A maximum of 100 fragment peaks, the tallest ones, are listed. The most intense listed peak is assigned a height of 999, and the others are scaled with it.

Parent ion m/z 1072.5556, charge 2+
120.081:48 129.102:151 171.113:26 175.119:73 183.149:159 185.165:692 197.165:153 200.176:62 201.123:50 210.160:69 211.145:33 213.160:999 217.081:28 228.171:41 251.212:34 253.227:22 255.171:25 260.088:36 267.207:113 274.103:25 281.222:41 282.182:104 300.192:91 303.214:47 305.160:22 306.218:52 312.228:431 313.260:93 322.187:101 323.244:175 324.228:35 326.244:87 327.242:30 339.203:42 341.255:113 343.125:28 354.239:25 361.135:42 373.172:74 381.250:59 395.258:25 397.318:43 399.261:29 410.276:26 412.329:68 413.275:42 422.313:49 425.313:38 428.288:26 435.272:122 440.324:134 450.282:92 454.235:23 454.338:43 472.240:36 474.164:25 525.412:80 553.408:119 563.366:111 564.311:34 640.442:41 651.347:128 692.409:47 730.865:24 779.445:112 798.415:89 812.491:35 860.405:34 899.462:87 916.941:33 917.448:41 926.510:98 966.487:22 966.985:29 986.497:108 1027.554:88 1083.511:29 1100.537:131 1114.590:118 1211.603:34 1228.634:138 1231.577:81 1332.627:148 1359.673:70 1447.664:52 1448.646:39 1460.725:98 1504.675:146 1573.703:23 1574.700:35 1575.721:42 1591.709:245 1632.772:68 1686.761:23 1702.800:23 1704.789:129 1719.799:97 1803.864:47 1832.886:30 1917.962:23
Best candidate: VIVLSGDTMNSTFSEIFRK
Match confidence: 99%
Lower-ranked matches: nothing close
Chemical formula: C95H154N24O30S; Calculated mass: 2143.0983 Da; Intensity explained: 53%; Cleavages seen: 15 of 18; Organism: Homo sapiens; Measured neutral mass: 2143.097 Da
Matched peaks:
y2: 303.214
y3: 450.282
y4: 563.366
y5: 692.409
y6: 779.445
y7: 926.510
y8: 1027.554
y9: 1114.590
y10: 1228.634
y11: 1359.673
y12: 1460.725
y12(2+): 730.865
y14: 1632.772
y15: 1719.799
y15(2+): 860.405
y16: 1832.886
y16(2+): 916.941
y17(2+): 966.487
b2: 213.160
b3: 312.228
b4: 425.313
y1-H2O: 129.102
y10-NH3: 1211.603
b11-NH3: 1100.537
a2: 185.165
a4: 397.318
internal LS: 201.123
internal DT: 217.081
internal SGD: 260.088
internal GDT: 274.103
internal VLS-H2O: 282.182
internal VLS: 300.192
internal IVL: 326.244
internal SGDT: 361.135
internal LSGD: 373.172
internal IVLS: 413.275
imm. F: 120.081
y16(2+) M+1: 917.448
y17(2+) M+1: 966.985

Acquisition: Derived from Homo sapiens. Protein cleavage by trypsin. Fragment ions were generated by HCD.